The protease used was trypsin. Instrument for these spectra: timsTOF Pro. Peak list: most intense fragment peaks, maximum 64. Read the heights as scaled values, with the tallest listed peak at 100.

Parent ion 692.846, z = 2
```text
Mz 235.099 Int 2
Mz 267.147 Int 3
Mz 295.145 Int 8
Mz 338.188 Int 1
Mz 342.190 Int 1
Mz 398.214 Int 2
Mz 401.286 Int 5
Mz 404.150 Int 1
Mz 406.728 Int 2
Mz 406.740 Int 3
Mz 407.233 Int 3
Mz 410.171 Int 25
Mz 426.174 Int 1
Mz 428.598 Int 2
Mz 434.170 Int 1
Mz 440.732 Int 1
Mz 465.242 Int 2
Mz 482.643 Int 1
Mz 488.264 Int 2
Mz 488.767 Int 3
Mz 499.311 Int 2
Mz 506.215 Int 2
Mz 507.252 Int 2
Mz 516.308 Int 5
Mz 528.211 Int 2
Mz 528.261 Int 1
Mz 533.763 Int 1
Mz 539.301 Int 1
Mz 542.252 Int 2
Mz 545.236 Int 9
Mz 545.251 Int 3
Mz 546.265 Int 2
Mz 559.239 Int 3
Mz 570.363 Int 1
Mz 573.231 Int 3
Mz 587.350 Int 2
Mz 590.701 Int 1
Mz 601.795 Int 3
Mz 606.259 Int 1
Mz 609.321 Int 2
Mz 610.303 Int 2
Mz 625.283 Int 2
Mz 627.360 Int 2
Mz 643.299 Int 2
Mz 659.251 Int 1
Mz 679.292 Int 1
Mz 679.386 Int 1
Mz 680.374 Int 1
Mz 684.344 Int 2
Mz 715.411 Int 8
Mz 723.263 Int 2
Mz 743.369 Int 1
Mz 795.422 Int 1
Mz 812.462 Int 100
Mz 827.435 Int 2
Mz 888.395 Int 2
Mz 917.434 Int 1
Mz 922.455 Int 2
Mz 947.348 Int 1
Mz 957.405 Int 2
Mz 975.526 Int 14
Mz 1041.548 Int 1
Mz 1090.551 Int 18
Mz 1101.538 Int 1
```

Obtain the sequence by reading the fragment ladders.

The neutral mass is 1383.677 Da for the 2+ precursor at m/z 692.846.

From a start of water plus a proton (19.018), the y ions read from the C-terminal end:
y? 401.286: +382.268 = an unresolved gap
y? 516.308: +115.022 = D
y? 587.350: +71.042 = A
y? 715.411: +128.061 = Q
y? 812.462: +97.051 = P
y? 975.526: +163.064 = Y
y? 1090.551: +115.025 = D
From the end of the y ladder to the whole peptide (MH+): 294.13 = possibly F + F

b-ion series, N-terminus onward, starting at 1.007 (a proton):
b2 295.145: +294.138 = possibly F + F
b3 410.171: +115.026 = D
b4 573.231: +163.060 = Y

Sequence with mass gaps: (294.138 Da)DYPQAD(382.268 Da).

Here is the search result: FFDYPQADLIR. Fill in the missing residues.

The gap of 294.138 is FF, calculated 294.137.
The gap of 382.268 is LIR, calculated 382.269.
The whole peptide comes to 1383.682 Da, against 1383.677 measured.

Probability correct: 99%
Fragment matches: 267.147 [a2] | 295.145 [b2] | 398.214 [y7-NH3++] | 401.286 [y3] | 406.740 [y7++] | 410.171 [b3] | 488.264 [y8++] | 516.308 [y4] | 545.236 [a4] | 573.231 [b4] | 587.350 [y5] | 610.303 [y10-H2O++] | 684.344 [precursor-NH3++] | 715.411 [y6] | 795.422 [y7-NH3] | 812.462 [y7] | 975.526 [y8] | 1090.551 [y9]